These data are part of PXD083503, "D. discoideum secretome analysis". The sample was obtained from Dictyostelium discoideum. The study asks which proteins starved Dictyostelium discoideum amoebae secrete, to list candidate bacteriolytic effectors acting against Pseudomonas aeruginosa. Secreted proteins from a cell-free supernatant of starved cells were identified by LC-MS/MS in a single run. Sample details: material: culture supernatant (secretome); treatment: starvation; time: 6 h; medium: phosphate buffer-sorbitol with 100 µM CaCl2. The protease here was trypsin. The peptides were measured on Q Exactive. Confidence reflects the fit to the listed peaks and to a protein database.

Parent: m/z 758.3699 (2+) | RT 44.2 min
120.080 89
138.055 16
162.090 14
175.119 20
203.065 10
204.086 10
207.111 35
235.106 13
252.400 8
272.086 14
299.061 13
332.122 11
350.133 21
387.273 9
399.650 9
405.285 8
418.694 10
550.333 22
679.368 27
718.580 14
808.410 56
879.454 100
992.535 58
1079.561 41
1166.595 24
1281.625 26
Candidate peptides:
1) FSDSSLAEEYIVR 99%
Modified residues: none; Chemical formula: C67H102N16O24; Theoretical neutral mass: 1514.7253 Da; Bonds covered: 10 of 12; Protein: Uncharacterized protein (DDB_G0269750, Q55D84); Protein positions: 54-66; Organism: Dictyostelium discoideum; Measured neutral mass: 1514.725 Da
Annotated peaks:
120.080 89 imm F
138.055 16 ?
162.090 14 ?
175.119 20 y1
203.065 10 internal-SD
204.086 10 ?
207.111 35 a2
235.106 13 b2
252.400 8 ?
272.086 14 ?
299.061 13 ?
332.122 11 b3-H2O
350.133 21 b3
387.273 9 y3
399.650 9 ?
405.285 8 ?
418.694 10 ?
550.333 22 y4
679.368 27 y5
718.580 14 ?
808.410 56 y6
879.454 100 y7
992.535 58 y8
1079.561 41 y9
1166.595 24 y10
1281.625 26 y11